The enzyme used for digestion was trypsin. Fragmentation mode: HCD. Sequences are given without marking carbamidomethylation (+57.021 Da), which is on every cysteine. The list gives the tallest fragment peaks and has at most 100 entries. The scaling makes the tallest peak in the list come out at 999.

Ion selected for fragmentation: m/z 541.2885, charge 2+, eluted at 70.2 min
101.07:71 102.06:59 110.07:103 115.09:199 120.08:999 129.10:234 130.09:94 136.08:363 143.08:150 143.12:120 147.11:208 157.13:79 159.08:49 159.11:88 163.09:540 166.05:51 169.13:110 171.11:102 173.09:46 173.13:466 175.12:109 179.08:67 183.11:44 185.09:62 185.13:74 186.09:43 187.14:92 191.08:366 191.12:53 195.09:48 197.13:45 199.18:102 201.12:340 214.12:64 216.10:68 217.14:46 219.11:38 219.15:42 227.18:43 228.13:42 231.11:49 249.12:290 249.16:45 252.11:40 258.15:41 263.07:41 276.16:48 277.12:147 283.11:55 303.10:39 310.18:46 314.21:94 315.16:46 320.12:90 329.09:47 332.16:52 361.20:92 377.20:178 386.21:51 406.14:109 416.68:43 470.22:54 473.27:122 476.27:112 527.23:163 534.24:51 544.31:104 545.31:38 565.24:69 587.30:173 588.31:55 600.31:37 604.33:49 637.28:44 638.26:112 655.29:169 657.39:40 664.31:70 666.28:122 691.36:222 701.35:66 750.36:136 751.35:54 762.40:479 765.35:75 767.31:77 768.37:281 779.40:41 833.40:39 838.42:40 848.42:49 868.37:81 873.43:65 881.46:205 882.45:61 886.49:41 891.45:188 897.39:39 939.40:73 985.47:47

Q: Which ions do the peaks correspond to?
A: 101.07 = imm(Q) | 129.10 = y1-H2O+ | 130.09 = y1-NH3+ | 136.08 = imm(Y) | 147.11 = y1+ | 173.13 = a2+ | 183.11 = b2-H2O+ | 201.12 = b2+ | 310.18 = y2+ | 314.21 = b3+ | 527.23 = y4+ | 638.26 = y5-NH3+ | 655.29 = y5+ | 768.37 = y6+ | 881.46 = y7+

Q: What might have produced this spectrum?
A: SLLLQGCYK
P(correct): 0.99

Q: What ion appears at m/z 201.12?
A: At m/z 201.12: b2+, corresponding to the first 2 residues (SL), charge 1+.

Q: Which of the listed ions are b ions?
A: b2 and b3.